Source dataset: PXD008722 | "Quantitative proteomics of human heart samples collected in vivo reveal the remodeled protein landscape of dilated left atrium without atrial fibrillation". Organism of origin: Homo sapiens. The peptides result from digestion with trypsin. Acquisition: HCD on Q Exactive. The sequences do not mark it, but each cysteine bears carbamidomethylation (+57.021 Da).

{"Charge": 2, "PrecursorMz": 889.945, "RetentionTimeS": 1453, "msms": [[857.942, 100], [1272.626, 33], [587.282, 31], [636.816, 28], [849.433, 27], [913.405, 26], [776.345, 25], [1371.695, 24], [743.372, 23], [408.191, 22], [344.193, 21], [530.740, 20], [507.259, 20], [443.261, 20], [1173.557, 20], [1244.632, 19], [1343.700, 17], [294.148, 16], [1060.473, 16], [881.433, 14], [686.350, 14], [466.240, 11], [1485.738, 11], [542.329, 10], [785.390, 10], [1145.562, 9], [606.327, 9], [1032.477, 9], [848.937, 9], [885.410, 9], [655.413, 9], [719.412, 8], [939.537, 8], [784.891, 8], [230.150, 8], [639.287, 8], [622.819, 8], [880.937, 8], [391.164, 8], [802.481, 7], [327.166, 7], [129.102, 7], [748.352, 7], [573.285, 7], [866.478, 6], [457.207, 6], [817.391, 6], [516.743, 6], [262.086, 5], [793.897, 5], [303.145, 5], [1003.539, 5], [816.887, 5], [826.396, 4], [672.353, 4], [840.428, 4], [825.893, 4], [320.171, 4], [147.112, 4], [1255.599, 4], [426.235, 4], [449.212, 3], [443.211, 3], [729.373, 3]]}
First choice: YREW[+3.9949]HHFLVVNM[+15.9949]K
Certainty: fairly confident
Mods: oxidation to kynurenine on W4 and oxidation on M12; Elemental formula: C82H119N23O20S; Monoisotopic mass: 1777.8722 Da; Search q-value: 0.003; Source protein: Phosphatidylethanolamine-binding protein 1 (PEBP1, P30086); Measured neutral mass: 1777.875 Da; Stretches of unproven order: Y1-R2
Peaks accounted for: y1-H2O at 129.102, y1 at 147.112, y2-CH4SO at 230.150, internal NM[+15.9949] at 262.086, y2 at 294.148, b2-NH3 at 303.145, b2 at 320.171, y3-CH4SO at 344.193, y3-NH3 at 391.164, y3 at 408.191, y4-CH4SO at 443.261, b3 at 449.212, b6²⁺ at 457.207, y4 at 507.259, b7²⁺ at 530.740, y5-CH4SO at 542.329, b8²⁺ at 587.282, y5 at 606.327, b9²⁺ at 636.816, b4 at 639.287, y6-CH4SO at 655.413, b10²⁺ at 686.350, y6 at 719.412, b11²⁺ at 743.372, a5 at 748.352, b5 at 776.345, y7-CH4SO at 802.481, b12²⁺ at 816.887, b12²⁺ 13C at 817.391, p-CH4SO²⁺ at 857.942, y7 at 866.478, p-H2O²⁺ at 880.937, p-NH3²⁺ at 881.433, a6 at 885.410, b6 at 913.405, y8-CH4SO at 939.537, y8 at 1003.539, a7 at 1032.477, b7 at 1060.473, a8 at 1145.562, b8 at 1173.557, a9 at 1244.632, b9-NH3 at 1255.599, b9 at 1272.626, a10 at 1343.700, b10 at 1371.695, b11 at 1485.738